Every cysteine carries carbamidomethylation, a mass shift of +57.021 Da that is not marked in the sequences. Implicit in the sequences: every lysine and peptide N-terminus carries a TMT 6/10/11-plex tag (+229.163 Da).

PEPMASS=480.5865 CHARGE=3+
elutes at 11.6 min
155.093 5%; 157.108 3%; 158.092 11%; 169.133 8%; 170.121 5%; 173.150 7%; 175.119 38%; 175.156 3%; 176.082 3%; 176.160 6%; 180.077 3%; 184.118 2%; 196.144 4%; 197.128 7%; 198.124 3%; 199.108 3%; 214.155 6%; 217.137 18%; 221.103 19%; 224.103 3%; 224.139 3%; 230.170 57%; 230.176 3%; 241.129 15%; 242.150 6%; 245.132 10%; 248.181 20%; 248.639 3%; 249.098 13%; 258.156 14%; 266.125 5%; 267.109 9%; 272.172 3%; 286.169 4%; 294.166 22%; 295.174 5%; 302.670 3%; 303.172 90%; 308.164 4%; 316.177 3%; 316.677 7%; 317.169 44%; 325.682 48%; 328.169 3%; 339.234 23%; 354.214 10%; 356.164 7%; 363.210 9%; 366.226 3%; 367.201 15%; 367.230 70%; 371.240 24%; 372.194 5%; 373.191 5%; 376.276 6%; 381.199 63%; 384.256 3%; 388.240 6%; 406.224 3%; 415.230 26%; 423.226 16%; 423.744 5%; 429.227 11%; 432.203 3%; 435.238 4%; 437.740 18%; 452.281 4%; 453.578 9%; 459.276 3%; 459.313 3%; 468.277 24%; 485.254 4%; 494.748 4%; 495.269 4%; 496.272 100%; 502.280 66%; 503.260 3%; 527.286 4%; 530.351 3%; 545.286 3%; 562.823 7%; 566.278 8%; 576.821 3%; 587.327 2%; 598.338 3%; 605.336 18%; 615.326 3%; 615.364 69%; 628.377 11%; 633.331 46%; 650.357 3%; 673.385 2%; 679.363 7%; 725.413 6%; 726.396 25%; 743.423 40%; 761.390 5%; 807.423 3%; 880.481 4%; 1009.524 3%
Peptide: HEHQLMLM(+15.99)R
Reliability: good
Close rivals: nothing close
Mods: oxidation on M8
Formula: C58[13C]4H103N18[15N]O16S2
Calculated mass: 1438.7376 Da
Intensity explained: 58%
Bonds covered: 7 of 8
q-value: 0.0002
From protein: Paraspeckle component 1 (Pspc1, Q4KLH4)
Location: 312-320
Neutral mass: 1438.738 Da
Residues whose order the peaks leave open: L7-M8
Annotation:
157.108,y1-H2O
158.092,y1-NH3
175.119,y1
184.118,b1++
230.170,tag ion
248.639,b2++
258.156,y2-CH4SO
308.164,b3-H2O++
317.169,b3++
339.234,a1
367.230,b1
371.240,y3-CH4SO
372.194,b4-H2O++
373.191,QLM internal
381.199,b4++
429.227,b5-NH3++
435.238,y3
437.740,b5++
468.277,a2
494.748,b6-NH3++
496.272,b2
502.280,y4-CH4SO
503.260,b6++
566.278,y4
605.336,a3
615.326,b3-H2O
615.364,y5-CH4SO
633.331,b3
679.363,y5
743.423,y6-CH4SO
761.390,b4
807.423,y6
880.481,y7-CH4SO
1009.524,y8-CH4SO

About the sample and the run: The sample under study is from Rattus norvegicus. Sample conditions: material: whole brain. Protease used: trypsin. Data were collected with HCD fragmentation on Orbitrap Fusion.